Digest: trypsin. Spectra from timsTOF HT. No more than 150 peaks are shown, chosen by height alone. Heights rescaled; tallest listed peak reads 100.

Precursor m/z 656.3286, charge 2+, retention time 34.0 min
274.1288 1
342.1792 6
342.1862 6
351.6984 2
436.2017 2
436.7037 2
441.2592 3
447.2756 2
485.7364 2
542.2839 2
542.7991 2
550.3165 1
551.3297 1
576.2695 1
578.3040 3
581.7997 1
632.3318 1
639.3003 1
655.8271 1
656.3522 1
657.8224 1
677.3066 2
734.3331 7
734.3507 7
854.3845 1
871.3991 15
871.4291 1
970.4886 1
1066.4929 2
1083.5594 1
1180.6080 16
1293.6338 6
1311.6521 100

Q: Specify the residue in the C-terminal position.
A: Arginine, R.

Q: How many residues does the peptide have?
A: Residue count: 12.

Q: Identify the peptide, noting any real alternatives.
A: MPLVHGTSNEAR [0.99]

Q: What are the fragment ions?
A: b3 (342.1862) | y8 2+ (436.2017) | y8 2+ M+1 (436.7037) | b4 (441.2592) | y9 2+ (485.7364) | y10 2+ (542.2839) | a5 (550.3165) | y5 (576.2695) | b5 (578.3040) | y11-H2O 2+ (581.7997) | y7 (734.3507) | y8-NH3 (854.3845) | y8 (871.3991) | y9 (970.4886) | b10 (1066.4929) | y10 (1083.5594) | y11 (1180.6080) | precursor (1311.6521)

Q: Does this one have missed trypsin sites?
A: No.